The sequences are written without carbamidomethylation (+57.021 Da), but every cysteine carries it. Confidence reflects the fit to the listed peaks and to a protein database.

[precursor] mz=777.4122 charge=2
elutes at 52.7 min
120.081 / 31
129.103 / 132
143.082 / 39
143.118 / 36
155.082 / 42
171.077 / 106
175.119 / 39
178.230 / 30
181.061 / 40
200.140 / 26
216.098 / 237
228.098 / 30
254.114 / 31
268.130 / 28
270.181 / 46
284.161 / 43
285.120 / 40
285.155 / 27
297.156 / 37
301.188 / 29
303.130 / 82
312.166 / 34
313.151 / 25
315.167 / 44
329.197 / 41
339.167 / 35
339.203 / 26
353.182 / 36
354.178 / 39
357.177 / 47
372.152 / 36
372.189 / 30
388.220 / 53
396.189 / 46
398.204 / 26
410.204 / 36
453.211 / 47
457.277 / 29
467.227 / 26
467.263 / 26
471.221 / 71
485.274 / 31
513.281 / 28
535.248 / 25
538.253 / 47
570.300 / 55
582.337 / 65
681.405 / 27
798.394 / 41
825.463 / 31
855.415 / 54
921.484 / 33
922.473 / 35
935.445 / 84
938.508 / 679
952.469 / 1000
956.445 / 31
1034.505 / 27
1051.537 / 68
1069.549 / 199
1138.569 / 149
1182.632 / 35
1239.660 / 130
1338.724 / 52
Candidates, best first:
1. SQVGLMP[Oxidation]GSVGPVGPR [near certain, 99%]
Elemental formula: C66H112N20O21S
Matched intensity: 42%
From protein: Collagen alpha-2(V) chain (COL5A2, P05997)
Taxon: Homo sapiens
Cleavage: one end was not made by the enzyme
Annotated peaks:
175.119 → y1
216.098 → b2
270.181 → int(VGL)
285.155 → int(QVG)
297.156 → b3-H2O
312.166 → y3-NH3
315.167 → b3
329.197 → y3
354.178 → b4-H2O
357.177 → int(P[Oxidation]GSV)
372.189 → b4
457.277 → a5
467.263 → b5-H2O
485.274 → b5
582.337 → y6
681.405 → y7
825.463 → y9
921.484 → y10-NH3
938.508 → y10
1051.537 → y11-H2O
1069.549 → y11
1182.632 → y12
1239.660 → y13
1338.724 → y14

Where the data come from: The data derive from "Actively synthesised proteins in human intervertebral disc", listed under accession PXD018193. Material from Homo sapiens was analysed. The sample: material: nucleus pulposus; clinical group: adolescent idiopathic scoliosis (young, non-degenerated); treatment: ex vivo explant culture with heavy arginine and lysine in hypoxia (1% oxygen); time: 7 days; medium: arginine- and lysine-free alpha-MEM with 10% dialysed FBS, Arg6 and Lys4. Proteins were proteolysed with trypsin. Fragmentation: HCD; instrument: Orbitrap Fusion Lumos.